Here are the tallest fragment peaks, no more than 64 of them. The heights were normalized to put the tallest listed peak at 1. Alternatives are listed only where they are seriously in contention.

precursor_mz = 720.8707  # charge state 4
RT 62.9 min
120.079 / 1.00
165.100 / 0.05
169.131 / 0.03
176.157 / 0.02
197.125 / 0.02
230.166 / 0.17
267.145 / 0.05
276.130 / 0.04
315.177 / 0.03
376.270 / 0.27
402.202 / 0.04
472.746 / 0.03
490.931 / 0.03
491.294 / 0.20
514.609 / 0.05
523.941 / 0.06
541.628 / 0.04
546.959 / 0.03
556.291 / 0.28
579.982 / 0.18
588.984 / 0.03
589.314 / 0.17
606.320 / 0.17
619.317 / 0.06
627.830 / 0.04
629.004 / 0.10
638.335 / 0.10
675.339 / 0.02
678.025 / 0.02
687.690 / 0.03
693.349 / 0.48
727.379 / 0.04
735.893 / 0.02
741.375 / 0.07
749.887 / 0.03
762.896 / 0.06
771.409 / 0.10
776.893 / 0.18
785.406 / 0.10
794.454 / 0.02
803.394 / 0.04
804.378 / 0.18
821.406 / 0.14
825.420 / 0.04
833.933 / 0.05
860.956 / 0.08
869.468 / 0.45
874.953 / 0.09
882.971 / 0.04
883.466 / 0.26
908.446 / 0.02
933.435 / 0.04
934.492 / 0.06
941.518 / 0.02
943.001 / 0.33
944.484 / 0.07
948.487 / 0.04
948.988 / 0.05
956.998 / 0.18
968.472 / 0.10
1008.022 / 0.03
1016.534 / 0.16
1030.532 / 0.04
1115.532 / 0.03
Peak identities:
120.079 immonium F
693.349 y4
556.291 b13+++
376.270 y1
883.466 b14++
491.294 y2
776.893 b12-NH3++
804.378 y5-NH3
956.998 b15++
606.320 y3
230.166 cleaved tag
589.314 b14+++
821.406 y5
785.406 b12++
968.472 y6
638.335 b15+++
874.953 b14-NH3++
741.375 b11-NH3++
944.484 b6
619.317 b9-NH3++
523.941 b12+++
833.933 b13++
948.988 b15-NH3++ 13C
627.830 b9++
803.394 y5-H2O
948.487 b15-NH3++
276.130 int FQ
825.420 b13-NH3++
402.202 y5-H2O++
1030.532 b16++
472.746 b6++
749.887 b11++
169.131 int PV-CO
1115.532 y7
315.177 b3++
675.339 y4-H2O
197.125 int PV
Match: (tmt)-NERVSEGPRPFAPVFFQSDDK(tmt) (confident)
Modifications: a TMT 6/10/11-plex tag on the N-terminus and a TMT 6/10/11-plex tag on K21
Cleavages seen: 13 of 20
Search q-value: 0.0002
Protein match: Microtubule-associated protein 2 (Map2, P20357)
Taxon: Mus musculus
Measured neutral mass: 2879.454 Da
Order not fixed by the main ion series: N1-R3, V4-E6, G7-R9, P10-F11

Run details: The origin of the sample is Mus musculus. Recorded for this sample: run type: fraction series; material: striatum; mixed conditions: vehicle + L-dopa and sitagliptin + L-dopa; fraction: fraction 03. The digesting enzyme was trypsin. The peptide ions were fragmented by HCD; the mass spectrometer was Orbitrap Exploris 240.